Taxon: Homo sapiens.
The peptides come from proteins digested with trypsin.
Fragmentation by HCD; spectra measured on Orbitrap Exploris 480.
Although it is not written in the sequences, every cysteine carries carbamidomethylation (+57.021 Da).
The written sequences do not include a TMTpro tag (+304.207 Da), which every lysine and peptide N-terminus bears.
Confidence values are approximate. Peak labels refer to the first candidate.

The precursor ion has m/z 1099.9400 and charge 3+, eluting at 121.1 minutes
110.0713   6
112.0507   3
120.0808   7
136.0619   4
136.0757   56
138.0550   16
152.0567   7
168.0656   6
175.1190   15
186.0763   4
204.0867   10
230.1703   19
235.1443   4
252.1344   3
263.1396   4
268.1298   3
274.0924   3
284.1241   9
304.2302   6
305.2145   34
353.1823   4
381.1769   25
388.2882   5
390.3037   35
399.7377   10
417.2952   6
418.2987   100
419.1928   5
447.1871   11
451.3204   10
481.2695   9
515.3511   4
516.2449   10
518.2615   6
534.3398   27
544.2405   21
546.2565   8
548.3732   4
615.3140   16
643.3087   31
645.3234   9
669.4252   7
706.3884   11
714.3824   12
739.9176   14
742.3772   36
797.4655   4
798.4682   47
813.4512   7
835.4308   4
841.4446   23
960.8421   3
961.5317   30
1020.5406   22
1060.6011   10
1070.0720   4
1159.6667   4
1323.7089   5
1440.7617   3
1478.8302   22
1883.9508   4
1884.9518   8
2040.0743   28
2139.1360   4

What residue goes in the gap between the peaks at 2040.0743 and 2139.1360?
The observed gap, 99.0617, agrees with the residue mass of valine (V), 99.0684.

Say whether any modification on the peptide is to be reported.
No.

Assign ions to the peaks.
y1 +R (175.1190); y4 +FVL (534.3398); y6 +GD (706.3884); y7 +E (835.4308); y10 +PNK (1478.8302); y10^2+ (739.9176); y15 (2040.0743); y15^2+ (1020.5406); y16 +V (2139.1360); y16^2+ (1070.0720); y23^2+ (1440.7617); y23^3+ (960.8421); b1 +L (418.2987); b2 +P (515.3511); b4 +PG (669.4252); b5 +E (798.4682); b6 +Y (961.5317); b7 +V (1060.6011); b8 +V (1159.6667); a1 (390.3037); int YV-28 (235.1443); int PPG (252.1344); int YV (263.1396); int PGE (284.1241); int PPGE (381.1769); int GDFV (419.1928); int PGEY (447.1871); int PPGEY (544.2405); int PGEYV (546.2565); int PPGEYV (643.3087); int PGEYVV (645.3234); immonium F (120.0808); immonium Y (136.0757); cleaved tag (305.2145)

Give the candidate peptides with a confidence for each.
LPPGEYVVVPSTFEPNKEGDFVLR 0.99